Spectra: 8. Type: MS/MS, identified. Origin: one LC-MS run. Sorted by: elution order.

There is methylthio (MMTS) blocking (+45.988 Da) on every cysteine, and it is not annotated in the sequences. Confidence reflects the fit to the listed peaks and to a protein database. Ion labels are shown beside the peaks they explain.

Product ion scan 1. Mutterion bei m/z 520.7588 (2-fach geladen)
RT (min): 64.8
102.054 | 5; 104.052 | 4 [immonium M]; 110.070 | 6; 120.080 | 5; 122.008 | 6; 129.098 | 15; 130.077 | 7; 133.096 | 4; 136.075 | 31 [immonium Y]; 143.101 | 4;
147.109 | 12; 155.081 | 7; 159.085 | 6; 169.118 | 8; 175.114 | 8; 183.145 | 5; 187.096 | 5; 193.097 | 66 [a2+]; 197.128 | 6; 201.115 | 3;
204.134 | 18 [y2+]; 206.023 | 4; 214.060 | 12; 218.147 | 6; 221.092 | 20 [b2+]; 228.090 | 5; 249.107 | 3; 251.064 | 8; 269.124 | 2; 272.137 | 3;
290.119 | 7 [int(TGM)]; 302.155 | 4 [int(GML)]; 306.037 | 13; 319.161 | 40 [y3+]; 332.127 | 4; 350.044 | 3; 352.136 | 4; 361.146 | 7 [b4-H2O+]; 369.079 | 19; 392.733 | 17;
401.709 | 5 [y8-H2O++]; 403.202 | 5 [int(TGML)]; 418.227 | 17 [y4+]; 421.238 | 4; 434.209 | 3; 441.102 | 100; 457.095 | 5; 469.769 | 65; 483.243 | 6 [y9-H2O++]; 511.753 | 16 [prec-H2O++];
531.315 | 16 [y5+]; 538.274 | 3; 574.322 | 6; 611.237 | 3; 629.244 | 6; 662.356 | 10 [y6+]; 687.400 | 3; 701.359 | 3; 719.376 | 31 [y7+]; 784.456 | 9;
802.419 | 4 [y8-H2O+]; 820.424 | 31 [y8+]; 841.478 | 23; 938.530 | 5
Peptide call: GYTGMLVN[+0.9840]GK (near certain, 99%)
Precursor neutral mass: 1039.503 Da; Order taken from the database: G1-Y2, G9-K10

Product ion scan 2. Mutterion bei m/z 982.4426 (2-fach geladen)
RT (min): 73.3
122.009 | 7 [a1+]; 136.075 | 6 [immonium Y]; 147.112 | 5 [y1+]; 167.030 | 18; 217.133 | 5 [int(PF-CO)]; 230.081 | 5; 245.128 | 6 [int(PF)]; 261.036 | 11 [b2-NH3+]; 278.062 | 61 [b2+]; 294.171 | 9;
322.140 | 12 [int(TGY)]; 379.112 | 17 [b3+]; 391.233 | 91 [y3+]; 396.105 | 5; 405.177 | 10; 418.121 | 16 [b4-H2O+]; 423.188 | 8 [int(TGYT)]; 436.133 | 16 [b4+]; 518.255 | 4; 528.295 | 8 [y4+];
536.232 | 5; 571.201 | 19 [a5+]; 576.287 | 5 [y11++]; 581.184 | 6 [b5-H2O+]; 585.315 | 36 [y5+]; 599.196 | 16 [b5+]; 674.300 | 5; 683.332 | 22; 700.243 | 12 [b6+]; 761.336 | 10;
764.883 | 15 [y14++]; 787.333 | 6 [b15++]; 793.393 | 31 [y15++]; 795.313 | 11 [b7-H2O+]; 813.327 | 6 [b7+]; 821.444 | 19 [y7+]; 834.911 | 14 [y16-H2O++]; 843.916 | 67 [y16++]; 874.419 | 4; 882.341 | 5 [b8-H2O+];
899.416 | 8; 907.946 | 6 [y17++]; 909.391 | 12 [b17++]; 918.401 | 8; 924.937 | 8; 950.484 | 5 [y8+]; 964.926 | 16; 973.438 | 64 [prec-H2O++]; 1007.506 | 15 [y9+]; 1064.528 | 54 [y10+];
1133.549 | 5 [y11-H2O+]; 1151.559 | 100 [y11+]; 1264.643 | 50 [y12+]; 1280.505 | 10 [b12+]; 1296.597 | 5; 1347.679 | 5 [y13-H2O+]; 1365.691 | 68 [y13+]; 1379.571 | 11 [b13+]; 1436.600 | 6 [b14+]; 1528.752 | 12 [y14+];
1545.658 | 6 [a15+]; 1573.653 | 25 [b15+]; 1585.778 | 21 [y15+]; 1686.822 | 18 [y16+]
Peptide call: CQTGYTLSGGEHVGHPFK (near certain, 99%)
Precursor neutral mass: 1962.871 Da; Order taken from the database: P16-F17

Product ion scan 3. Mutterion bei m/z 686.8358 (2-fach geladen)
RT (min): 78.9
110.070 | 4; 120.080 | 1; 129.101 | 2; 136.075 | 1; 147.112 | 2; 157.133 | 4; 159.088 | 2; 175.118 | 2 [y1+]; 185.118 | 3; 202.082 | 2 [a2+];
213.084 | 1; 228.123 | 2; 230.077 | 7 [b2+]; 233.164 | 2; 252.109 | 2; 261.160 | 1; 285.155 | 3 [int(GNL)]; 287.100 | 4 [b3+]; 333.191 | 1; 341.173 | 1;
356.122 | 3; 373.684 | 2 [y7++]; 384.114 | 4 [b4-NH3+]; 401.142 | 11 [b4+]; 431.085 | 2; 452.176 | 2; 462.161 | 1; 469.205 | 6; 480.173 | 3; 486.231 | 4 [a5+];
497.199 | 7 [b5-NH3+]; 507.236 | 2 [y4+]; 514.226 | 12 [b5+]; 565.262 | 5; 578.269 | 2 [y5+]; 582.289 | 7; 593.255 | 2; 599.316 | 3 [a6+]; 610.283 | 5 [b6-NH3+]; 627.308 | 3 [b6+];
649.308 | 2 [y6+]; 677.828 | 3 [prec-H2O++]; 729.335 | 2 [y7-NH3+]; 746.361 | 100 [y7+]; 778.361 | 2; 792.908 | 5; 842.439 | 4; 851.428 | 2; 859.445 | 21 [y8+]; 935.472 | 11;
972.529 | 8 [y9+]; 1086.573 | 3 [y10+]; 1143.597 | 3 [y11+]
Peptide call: NN[+0.9840]GNLLPAASNMR (very likely, 95%)
Precursor neutral mass: 1371.657 Da; Order taken from the database: N1-N2, S10-M12

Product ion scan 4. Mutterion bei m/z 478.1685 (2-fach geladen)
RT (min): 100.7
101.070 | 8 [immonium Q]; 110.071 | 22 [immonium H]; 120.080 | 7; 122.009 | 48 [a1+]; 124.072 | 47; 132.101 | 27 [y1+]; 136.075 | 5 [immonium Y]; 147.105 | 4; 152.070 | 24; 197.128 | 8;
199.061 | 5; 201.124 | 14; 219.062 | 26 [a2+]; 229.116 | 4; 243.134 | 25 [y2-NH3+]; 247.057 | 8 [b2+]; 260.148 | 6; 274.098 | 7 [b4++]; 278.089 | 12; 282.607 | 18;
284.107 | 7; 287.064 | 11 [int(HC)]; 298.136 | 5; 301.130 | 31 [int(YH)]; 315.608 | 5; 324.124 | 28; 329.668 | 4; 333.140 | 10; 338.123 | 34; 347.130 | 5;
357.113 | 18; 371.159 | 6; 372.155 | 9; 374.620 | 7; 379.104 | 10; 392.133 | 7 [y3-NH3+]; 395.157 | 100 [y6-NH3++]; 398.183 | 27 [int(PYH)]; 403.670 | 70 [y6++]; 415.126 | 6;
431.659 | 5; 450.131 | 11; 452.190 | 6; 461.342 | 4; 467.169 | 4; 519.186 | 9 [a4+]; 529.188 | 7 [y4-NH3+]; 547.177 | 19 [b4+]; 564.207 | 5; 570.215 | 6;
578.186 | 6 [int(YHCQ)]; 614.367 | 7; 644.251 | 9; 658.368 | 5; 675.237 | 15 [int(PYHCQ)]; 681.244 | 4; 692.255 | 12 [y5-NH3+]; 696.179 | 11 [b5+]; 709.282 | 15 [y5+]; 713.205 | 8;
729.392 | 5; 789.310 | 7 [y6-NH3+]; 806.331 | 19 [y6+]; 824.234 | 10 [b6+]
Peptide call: CPYHCQL (very likely, 90%)
Precursor neutral mass: 954.322 Da; Order taken from the database: Y3-H4

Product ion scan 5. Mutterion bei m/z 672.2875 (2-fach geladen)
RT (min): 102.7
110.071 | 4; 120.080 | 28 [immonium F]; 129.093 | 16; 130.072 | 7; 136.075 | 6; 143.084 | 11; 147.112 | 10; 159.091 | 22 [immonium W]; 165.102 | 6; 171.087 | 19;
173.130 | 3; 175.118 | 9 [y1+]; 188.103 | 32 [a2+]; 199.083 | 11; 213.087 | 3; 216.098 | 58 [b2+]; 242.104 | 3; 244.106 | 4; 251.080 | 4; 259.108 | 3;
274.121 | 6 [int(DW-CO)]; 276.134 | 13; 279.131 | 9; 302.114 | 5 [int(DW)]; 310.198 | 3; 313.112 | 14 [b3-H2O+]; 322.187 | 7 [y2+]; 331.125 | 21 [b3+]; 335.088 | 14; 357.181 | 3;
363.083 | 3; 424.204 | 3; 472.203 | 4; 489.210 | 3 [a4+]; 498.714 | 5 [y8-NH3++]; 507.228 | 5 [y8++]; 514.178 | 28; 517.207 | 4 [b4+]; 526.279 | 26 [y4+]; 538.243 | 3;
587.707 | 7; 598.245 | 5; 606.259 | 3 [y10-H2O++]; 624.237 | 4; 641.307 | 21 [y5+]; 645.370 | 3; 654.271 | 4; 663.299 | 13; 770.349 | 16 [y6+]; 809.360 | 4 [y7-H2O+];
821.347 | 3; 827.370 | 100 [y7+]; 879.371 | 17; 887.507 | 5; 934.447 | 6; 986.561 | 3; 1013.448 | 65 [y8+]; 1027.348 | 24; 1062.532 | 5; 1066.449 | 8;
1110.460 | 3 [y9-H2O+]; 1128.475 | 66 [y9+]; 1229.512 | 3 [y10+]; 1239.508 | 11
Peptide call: NTDWGEDGFFR (near certain, 99%)
Precursor neutral mass: 1342.560 Da; Order taken from the database: G8-F9

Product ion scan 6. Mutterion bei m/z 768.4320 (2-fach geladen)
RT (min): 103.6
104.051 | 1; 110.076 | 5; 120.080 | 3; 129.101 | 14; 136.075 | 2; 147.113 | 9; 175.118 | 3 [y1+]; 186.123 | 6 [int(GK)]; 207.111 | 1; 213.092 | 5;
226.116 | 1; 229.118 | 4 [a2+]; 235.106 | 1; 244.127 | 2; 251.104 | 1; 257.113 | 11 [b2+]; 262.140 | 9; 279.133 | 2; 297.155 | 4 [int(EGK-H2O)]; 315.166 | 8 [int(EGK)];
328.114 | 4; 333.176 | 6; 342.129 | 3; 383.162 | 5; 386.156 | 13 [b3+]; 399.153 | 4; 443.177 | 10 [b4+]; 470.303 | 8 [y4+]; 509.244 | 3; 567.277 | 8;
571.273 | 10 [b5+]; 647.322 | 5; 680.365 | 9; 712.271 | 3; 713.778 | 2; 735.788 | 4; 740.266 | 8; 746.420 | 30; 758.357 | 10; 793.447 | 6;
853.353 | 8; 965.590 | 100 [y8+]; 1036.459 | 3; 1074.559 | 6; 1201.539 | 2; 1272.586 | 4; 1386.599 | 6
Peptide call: [+26.0157]-TEEGKPWVLPVVR (very likely, 90%)
Precursor neutral mass: 1534.849 Da; Order taken from the database: T1-E2, P6-L9, P10-V12

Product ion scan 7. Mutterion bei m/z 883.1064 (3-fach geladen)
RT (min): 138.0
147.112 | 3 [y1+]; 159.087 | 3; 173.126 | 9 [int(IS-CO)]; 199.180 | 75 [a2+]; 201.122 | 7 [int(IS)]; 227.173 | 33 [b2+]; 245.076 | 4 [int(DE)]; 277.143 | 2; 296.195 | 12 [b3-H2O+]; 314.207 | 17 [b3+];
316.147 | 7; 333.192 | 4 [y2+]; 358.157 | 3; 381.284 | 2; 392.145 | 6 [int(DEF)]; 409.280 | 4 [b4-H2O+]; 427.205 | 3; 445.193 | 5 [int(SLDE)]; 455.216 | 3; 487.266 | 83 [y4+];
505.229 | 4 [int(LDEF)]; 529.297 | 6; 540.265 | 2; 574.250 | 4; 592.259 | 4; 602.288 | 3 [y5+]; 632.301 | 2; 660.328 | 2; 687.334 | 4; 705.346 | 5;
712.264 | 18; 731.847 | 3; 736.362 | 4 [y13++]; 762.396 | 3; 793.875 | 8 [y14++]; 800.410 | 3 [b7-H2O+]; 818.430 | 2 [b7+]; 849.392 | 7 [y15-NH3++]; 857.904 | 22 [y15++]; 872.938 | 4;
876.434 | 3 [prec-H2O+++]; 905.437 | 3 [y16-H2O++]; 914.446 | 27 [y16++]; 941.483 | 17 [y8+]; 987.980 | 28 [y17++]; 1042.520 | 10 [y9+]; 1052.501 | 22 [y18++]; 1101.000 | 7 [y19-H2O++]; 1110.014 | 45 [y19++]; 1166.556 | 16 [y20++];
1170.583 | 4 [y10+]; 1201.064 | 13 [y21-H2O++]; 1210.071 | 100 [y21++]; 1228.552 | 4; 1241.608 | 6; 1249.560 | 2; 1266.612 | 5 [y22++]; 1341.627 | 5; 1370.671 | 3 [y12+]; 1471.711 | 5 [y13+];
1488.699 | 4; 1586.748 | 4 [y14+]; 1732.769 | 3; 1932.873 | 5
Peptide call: LISLDEFLQDTEAQTPNKDPGWK as its M+2 isotope (near certain, 99%)
Precursor neutral mass: 2646.297 Da (M+2 peak); Order taken from the database: E12-A13, P16-K18, P20-G21

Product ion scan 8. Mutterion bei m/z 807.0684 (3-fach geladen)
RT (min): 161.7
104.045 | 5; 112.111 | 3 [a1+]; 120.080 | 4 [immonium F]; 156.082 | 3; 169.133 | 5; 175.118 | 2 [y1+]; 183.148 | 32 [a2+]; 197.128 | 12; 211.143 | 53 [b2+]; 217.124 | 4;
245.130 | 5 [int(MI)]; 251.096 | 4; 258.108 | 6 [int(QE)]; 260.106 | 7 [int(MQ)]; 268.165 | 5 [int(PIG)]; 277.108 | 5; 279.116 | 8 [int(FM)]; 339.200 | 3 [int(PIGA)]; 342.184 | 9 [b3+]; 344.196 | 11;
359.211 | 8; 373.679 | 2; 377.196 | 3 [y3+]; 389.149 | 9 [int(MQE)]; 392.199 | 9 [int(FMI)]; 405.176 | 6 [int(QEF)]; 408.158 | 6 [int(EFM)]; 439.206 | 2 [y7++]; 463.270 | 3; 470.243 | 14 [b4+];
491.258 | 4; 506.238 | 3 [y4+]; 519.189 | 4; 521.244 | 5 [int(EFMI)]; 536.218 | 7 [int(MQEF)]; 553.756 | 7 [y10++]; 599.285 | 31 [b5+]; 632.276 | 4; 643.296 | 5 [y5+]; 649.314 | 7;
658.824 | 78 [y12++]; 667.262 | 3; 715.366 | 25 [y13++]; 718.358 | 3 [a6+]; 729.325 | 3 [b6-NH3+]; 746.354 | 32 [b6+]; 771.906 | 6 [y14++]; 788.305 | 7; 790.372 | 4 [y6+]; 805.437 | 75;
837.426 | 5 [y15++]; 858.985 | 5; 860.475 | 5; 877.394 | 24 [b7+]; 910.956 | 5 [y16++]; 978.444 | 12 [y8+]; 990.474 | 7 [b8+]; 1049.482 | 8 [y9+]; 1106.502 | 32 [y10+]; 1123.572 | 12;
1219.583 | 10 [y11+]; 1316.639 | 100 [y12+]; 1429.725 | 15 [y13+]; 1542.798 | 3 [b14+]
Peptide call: [+26.0157]-LAMQEFMILPIGATSFHEAMR (very likely, 90%)
Precursor neutral mass: 2418.183 Da; Order taken from the database: L1-A2, A19-M20

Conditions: The analysed material came from Heligmosomoides polygyrus bakeri. The study compares the excretory-secretory proteins of Heligmosomoides polygyrus bakeri fourth-stage larvae, males and females, that developed in mice with dextran sulphate sodium-induced colitis or in untreated control mice. Larvae were collected six days after infection, cultured by sex, and their secreted proteins identified by LC-MS/MS. The sample: material: excretory-secretory products; time: L4 stage (6 days post infection). Digestion was done with trypsin. These spectra were measured on LTQ Orbitrap Elite.